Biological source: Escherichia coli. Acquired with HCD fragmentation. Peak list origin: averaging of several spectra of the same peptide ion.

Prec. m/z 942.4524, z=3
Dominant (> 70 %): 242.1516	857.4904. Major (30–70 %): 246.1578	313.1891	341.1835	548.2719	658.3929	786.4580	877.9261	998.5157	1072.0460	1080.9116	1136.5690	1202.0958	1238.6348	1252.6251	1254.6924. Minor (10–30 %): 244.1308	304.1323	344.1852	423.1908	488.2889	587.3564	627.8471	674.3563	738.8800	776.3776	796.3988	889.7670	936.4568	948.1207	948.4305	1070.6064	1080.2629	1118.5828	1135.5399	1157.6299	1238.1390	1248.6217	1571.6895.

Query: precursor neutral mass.
Taking the proton mass 1.00728 off the m/z and then multiplying by 3 gives 2824.335 Da.

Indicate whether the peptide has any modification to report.
Yes, the peptide has a sodium ion in place of a proton on E12.

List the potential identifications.
ASYTMEFLKYDEAPSNVAQAVIEAR with a sodium ion in place of a proton (+21.982 Da); the site is not settled
Confidence: 99%

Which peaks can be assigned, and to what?
  857.4904 y_8+
  1136.5690 y_20++
  246.1578 y_2+
  1254.6924 y_12+
  877.9261 y_16++
  786.4580 y_7+
  1202.0958 y_21++
  998.5157 y_18++
  1072.0460 y_19++
  658.3929 y_6+
  1252.6251 y_22++
  738.8800 y_14++
  1571.6895 b_13+
  423.1908 b_4+
  488.2889 y_4+
  587.3564 y_5+
  627.8471 y_12++
  304.1323 b_3-H2O+
  889.7670 y_23+++
  1157.6299 y_11+
  936.4568 precursor-H2O+++
  796.3988 y_15++
  1070.6064 y_10+